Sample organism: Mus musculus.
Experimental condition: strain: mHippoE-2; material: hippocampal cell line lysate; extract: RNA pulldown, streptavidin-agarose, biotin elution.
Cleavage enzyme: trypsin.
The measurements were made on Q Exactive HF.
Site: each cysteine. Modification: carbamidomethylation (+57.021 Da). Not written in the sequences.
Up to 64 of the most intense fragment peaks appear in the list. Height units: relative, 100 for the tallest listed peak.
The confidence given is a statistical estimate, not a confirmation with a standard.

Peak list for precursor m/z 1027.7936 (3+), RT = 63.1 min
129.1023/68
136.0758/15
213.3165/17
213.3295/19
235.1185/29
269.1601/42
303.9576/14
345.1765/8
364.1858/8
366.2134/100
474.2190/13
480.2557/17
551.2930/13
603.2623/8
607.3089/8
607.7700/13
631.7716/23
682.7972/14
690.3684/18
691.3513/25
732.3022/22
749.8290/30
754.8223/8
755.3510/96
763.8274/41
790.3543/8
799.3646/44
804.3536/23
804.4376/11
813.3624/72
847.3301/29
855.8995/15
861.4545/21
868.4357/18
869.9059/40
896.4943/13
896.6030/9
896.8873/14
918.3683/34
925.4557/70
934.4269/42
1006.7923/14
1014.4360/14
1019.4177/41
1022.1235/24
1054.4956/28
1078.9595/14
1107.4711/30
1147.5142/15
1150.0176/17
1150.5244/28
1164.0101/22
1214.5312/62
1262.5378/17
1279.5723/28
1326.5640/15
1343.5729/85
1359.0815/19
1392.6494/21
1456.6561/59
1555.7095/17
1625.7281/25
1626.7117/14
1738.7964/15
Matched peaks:
y2 +HL	269.1601
y3 +P	366.2134
y4 +N	480.2557
y5 +A	551.2930
y7 +GM[Oxidation]	755.3510
y8 +I	868.4357
y9 +G	925.4557
y10 +E	1054.4956
y11 +C	1214.5312
y11^2+	607.7700
y12 +E	1343.5729
y13 +I	1456.6561
y14 +V	1555.7095
b3 +KSE	345.1765
b4 +E	474.2190
b5 +E	603.2623
b6 +E	732.3022
b7 +D	847.3301
b8 +A	918.3683
b9 +T	1019.4177
b10 +K	1147.5142
b11 +D	1262.5378
b11^2+	631.7716
b13^2+ +TY	763.8274
b14 +V	1625.7281
b14^2+	813.3624
b15 +I	1738.7964
b15^2+	869.9059
b16^2+ +E	934.4269
b17^2+ +C	1014.4360
b18^2+ +E	1078.9595
b19^2+ +G	1107.4711
b20^2+ +I	1164.0101
y7-CH4SO	691.3513
y8-CH4SO	804.4376
y9-CH4SO	861.4545
y11-CH4SO	1150.5244
y12-CH4SO	1279.5723
y13-CH4SO	1392.6494
b13-H2O^2+	754.8223
b14-H2O^2+	804.3536
precursor-NH3^3+	1022.1235
int. PH	235.1185
int. TYV	364.1858
Y immonium	136.0758
ID: KSEEEEDATKDTYVIECEGIGM[Oxidation]ANPHL (confidence 99%)
Molecular formula: C128H201N33O51S2
Theoretical neutral mass: 3080.3591 Da
Bonds covered: 21 of 26
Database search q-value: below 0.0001
From protein: RNA 3'-terminal phosphate cyclase (RtcA, Q9D7H3)
Protein positions: 340-366
Order not fixed by the main ion series: K1-E3, T12-Y13, G21-M22, H26-L27